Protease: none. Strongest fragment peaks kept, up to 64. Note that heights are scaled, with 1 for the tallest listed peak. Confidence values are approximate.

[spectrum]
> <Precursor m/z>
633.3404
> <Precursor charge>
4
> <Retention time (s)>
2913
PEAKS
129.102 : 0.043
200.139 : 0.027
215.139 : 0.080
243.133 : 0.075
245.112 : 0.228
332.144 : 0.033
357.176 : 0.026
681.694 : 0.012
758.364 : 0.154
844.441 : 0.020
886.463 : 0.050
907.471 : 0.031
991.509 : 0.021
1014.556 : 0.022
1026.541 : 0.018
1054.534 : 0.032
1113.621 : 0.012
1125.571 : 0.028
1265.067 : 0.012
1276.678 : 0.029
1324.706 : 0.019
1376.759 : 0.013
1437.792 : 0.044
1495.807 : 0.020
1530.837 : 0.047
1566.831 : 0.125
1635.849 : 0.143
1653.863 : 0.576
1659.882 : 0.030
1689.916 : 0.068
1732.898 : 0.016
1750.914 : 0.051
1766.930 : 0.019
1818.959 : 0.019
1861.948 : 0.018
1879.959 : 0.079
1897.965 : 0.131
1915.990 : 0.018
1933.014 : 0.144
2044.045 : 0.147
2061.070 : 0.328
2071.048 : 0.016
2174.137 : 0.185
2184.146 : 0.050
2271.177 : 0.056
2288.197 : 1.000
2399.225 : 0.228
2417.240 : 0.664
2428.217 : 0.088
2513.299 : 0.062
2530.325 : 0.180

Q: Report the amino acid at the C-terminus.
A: E = glutamate.

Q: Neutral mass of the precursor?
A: 2529.332 Da. Working: subtract the proton mass 1.00728 from the m/z, then multiply by 4.

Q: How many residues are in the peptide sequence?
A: Residue count: 20.

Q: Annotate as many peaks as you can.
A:
2288.197  y18
2417.240  y19
2061.070  y16
2399.225  y19-18
2174.137  y17
2530.325  parent
758.364  y6
2044.045  y16-17
1933.014  y15
215.139  a2
243.133  b2
1689.916  y13
2271.177  y18-17
886.463  y7
1276.678  y10
357.176  b3
1014.556  y8
1818.959  y14
1915.990  y15-17
1113.621  y9

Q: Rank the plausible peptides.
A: IENIQNEWKVYVKKPLDREE
How sure: firm
Further peaks fit a co-eluting peptide: MKKELNYFAKALESPE/3 at m/z 633.33, with y2 245.112, y3 332.144, y8 844.441, b7 907.471, y9 991.509, b8 1054.534, b9 1125.571, b11 1324.706, b12 1437.792, b13 1566.831, b14 1653.863, b15 1750.914, y15 1766.930